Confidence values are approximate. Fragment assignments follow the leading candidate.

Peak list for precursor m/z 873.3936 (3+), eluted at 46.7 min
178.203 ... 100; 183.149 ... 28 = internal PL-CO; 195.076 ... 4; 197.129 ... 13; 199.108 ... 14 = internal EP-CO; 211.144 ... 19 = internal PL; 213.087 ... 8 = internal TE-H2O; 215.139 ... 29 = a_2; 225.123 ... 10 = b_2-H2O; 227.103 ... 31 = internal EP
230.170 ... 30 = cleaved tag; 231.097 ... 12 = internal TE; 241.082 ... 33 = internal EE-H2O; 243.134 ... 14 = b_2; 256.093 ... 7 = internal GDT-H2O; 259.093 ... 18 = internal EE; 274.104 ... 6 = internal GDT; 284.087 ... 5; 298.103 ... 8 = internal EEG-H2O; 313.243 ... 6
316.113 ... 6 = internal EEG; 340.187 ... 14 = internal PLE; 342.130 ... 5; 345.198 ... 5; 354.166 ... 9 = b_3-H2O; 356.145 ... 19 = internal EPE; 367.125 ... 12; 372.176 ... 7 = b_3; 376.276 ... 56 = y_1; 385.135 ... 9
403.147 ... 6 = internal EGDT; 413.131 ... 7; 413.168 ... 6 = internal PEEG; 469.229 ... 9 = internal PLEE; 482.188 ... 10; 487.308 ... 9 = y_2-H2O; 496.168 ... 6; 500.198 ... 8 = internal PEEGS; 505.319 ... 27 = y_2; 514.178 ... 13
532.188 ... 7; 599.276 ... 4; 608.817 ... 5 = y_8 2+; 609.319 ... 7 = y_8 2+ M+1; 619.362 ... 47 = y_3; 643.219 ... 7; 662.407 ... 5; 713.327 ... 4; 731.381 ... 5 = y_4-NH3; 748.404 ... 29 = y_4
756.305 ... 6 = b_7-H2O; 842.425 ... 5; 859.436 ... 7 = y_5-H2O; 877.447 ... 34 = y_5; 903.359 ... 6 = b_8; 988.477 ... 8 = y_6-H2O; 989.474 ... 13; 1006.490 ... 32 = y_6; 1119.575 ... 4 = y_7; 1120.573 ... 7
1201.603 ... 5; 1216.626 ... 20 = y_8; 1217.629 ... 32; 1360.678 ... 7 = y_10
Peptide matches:
1. EIEEGDTEPEEGSPLEEENEK[TMT6plex], very high
Monoisotopic mass: 2617.1606 Da
Precursor mass error: -0.6 ppm
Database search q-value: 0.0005
Measured neutral mass: 2617.159 Da

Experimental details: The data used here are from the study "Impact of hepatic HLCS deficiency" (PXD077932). In terms of species, the sample is from Mus musculus. Recorded for this sample: run type: fraction series; material: liver; genotype: Hlcs floxed; time: 24 h fasted; tmt mix: eGFP-injected control and iCre-injected Hlcs liver knockout; fraction: 3. Protease used: trypsin. Spectra from Orbitrap Fusion Lumos, fragmentation method HCD.